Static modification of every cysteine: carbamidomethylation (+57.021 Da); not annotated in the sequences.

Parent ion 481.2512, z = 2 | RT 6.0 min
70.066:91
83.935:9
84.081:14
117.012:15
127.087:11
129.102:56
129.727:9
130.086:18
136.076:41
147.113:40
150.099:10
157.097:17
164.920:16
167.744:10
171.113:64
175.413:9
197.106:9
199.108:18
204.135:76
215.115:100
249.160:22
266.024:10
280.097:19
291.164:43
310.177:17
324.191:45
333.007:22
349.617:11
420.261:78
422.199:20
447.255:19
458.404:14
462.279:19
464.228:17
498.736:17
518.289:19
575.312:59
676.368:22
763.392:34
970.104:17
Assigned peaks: 147.113 y1, 291.164 y3, 447.255 y5, 518.289 y6, 575.312 y7, 676.368 y8, 763.392 y9, 199.108 b2, 129.102 y1-H2O, 130.086 y1-NH3, 171.113 a2, 70.066 Imm-P, 84.081 Imm-K-NH3
Call: TPSTGAGVGSK
Est. probability: 99%
Close rivals: none
PTMs: none
Elemental formula: C39H68N12O16
Calculated monoisotopic mass: 960.4876 Da
Share of listed intensity explained: 43%
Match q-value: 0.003
Protein: Collagen alpha-3(VI) chain (Col6a3, E9PWQ3)
Protein's organism: Mus musculus
Termini: one end was not made by the enzyme
Order not shown by the fragments: T1-P2, G7-V8, G9-S10

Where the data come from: Sample: Mus musculus. Enzyme: trypsin. Data were collected on Q Exactive HF.